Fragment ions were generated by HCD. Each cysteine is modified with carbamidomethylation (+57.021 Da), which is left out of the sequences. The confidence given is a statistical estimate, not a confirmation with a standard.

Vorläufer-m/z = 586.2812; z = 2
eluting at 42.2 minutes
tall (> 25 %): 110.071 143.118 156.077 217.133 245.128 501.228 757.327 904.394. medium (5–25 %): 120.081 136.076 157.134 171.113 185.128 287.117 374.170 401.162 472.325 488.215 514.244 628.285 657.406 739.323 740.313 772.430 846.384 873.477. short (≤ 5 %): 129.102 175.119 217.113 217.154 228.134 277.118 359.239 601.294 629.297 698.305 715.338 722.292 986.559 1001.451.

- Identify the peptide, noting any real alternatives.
  AVPFENLNMH
ID confidence: very high

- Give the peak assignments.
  {"y1": 156.077, "y2": 287.117, "y3": 401.162, "y4": 514.244, "y5": 628.285, "y6": 757.327, "y7": 904.394, "y8": 1001.451, "y8++": 501.228, "b2": 171.113, "y6-H2O": 739.323, "a2": 143.118, "internal-PF-CO": 217.133, "internal-NL": 228.134, "internal-PF": 245.128, "internal-FE": 277.118, "internal-PFE": 374.170, "internal-PFEN": 488.215, "internal-PFENL": 601.294, "internal-PFENLN": 715.338, "Imm-H": 110.071, "Imm-F": 120.081}

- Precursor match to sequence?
  The calculated m/z comes out at 586.2819, for an error of -1.1 ppm.

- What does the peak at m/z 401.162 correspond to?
  That peak, m/z 401.162, is y3: the last 3 residues (NMH), charge 1+.